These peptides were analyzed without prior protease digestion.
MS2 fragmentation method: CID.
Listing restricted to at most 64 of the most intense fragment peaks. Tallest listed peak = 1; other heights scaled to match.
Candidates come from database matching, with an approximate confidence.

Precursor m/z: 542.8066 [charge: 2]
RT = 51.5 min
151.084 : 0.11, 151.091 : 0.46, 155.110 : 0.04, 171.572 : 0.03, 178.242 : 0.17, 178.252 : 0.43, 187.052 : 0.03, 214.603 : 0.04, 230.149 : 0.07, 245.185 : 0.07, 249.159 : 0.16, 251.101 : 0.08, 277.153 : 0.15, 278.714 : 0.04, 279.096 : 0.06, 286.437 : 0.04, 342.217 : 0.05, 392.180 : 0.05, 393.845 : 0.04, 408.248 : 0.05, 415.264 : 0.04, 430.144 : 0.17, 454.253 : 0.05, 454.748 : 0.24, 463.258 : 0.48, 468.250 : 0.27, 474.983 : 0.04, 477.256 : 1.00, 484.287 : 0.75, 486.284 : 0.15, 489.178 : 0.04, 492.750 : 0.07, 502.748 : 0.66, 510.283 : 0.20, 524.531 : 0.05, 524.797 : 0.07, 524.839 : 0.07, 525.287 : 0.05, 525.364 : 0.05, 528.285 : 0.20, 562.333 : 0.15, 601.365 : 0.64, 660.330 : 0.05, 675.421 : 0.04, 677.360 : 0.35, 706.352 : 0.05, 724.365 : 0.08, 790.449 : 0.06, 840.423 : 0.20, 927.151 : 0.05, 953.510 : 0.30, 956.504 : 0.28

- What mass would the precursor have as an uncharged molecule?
  Computed: 1083.599 Da. Method: (m/z − 1.00728) × 2.

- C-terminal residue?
  Leucine or isoleucine [L/I].

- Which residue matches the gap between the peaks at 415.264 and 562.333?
  Measured gap 147.069 versus residue mass 147.068: a match to phenylalanine (F).

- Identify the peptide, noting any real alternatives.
  KTKGFDYLL
Match confidence: almost certain

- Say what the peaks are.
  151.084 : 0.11 none, 151.091 : 0.46 none, 155.110 : 0.04 none, 171.572 : 0.03 none, 178.242 : 0.17 none, 178.252 : 0.43 none, 187.052 : 0.03 none, 214.603 : 0.04 none, 230.149 : 0.07 b2, 245.185 : 0.07 y2, 249.159 : 0.16 none, 251.101 : 0.08 none, 277.153 : 0.15 none, 278.714 : 0.04 none, 279.096 : 0.06 none, 286.437 : 0.04 none, 342.217 : 0.05 none, 392.180 : 0.05 internal DYL, 393.845 : 0.04 none, 408.248 : 0.05 y3, 415.264 : 0.04 b4, 430.144 : 0.17 none, 454.253 : 0.05 none, 454.748 : 0.24 none, 463.258 : 0.48 none, 468.250 : 0.27 b8-H2O^2, 474.983 : 0.04 none, 477.256 : 1.00 b8^2, 484.287 : 0.75 none, 486.284 : 0.15 none, 489.178 : 0.04 none, 492.750 : 0.07 none, 502.748 : 0.66 none, 510.283 : 0.20 none, 524.531 : 0.05 none, 524.797 : 0.07 none, 524.839 : 0.07 none, 525.287 : 0.05 none, 525.364 : 0.05 none, 528.285 : 0.20 none, 562.333 : 0.15 b5, 601.365 : 0.64 none, 660.330 : 0.05 b6-NH3, 675.421 : 0.04 none, 677.360 : 0.35 b6, 706.352 : 0.05 none, 724.365 : 0.08 none, 790.449 : 0.06 none, 840.423 : 0.20 b7, 927.151 : 0.05 none, 953.510 : 0.30 b8, 956.504 : 0.28 y8

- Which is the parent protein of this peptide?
  Eukaryotic elongation factor 2 kinase (EEF2K, O00418), residues 594 to 602.

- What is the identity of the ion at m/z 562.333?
  m/z 562.333 corresponds to b5, i.e. the first 5 residues (KTKGF), charge 1+.

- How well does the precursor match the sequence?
  The calculated value is m/z 542.8055, and the resulting error is +2.0 ppm.

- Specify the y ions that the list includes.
  y2, y3 and y8.